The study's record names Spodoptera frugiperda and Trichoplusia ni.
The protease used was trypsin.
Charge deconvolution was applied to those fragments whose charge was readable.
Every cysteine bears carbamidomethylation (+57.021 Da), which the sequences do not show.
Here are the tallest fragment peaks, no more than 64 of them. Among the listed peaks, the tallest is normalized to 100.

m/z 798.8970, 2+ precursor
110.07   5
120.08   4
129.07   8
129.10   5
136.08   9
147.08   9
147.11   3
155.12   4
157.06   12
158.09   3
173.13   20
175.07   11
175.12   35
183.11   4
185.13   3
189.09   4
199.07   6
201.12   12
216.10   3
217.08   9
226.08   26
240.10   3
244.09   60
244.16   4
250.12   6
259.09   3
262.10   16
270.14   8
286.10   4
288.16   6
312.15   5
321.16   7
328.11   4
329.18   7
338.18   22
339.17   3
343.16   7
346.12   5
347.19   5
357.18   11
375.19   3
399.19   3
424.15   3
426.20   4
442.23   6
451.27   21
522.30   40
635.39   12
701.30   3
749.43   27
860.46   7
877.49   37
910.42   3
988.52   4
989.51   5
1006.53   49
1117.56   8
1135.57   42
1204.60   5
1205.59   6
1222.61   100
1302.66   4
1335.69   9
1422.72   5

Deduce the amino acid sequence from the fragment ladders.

At charge 2+, a precursor m/z of 798.8970 gives a neutral mass of 1595.779 Da.

y ions: C-terminus first, starting mass water plus a proton (19.018):
y1 175.12: +156.10 = R
y2 338.18: +163.06 = Y
y3 451.27: +113.09 = L/I
y4 522.30: +71.03 = A
y5 635.39: +113.09 = L/I
y6 749.43: +114.04 = N
y7 877.49: +128.06 = Q
y8 1006.53: +129.04 = E
y9 1135.57: +129.04 = E
y10 1222.61: +87.04 = S
y11 1335.69: +113.08 = L/I
y12 1422.72: +87.03 = S
From the last y ion to the whole peptide (MH+): 174.07 = maybe S + S

b series, read from the N-terminus, beginning at a proton (1.007):
b2 175.07: +174.06 = maybe S + S
b3 262.10: +87.03 = S
b4 375.19: +113.09 = L/I

Result: (174.06 Da)SLSEEQNLALYR, incomplete where a mass is shown. I and L are not distinguished.

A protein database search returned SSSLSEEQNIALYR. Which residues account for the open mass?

SS accounts for the 174.06 gap (calc. 174.064).
Its calculated mass is 1595.779 Da, and the precursor gives 1595.779.

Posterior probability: 0.99
Interpreted peaks:
  175.12 y1
  338.18 y2
  451.27 y3
  522.30 y4
  635.39 y5
  749.43 y6
  877.49 y7
  1006.53 y8
  1135.57 y9
  1222.61 y10
  1335.69 y11
  1422.72 y12
  175.07 b2
  262.10 b3
  375.19 b4
  158.09 y1-NH3
  321.16 y2-NH3
  860.46 y7-NH3
  988.52 y8-H2O
  989.51 y8-NH3
  1117.56 y9-H2O
  1204.60 y10-H2O
  1205.59 y10-NH3
  157.06 b2-H2O
  244.09 b3-H2O
  357.18 b4-H2O
  147.08 a2
  347.19 a4
  173.13 int. SL-CO
  183.11 int. SL-H2O
  185.13 int. IA
  189.09 int. SE-CO
  199.07 int. SE-H2O
  201.12 int. SL
  217.08 int. SE
  259.09 int. EE
  270.14 int. SSL-H2O
  288.16 int. SSL
  328.11 int. SEE-H2O
  346.12 int. SEE
  136.08 immonium Y